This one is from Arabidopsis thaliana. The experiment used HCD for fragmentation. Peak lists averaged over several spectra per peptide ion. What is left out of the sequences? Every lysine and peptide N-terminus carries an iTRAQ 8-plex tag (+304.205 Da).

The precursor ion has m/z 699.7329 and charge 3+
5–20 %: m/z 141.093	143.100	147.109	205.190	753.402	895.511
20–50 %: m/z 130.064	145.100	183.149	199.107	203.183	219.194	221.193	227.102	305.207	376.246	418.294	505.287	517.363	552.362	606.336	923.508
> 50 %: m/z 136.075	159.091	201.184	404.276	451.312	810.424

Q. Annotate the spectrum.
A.
451.31 y1
552.36 y2
376.25 b1
505.29 b2
606.34 b3
753.40 b4
810.42 b5
923.51 b6
895.51 a6
199.11 internal-PE-CO
227.10 internal-PE
159.09 imm(W)
305.21 whole tag

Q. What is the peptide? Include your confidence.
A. AETFGIPIPEWTK
Conf.: very high, 99%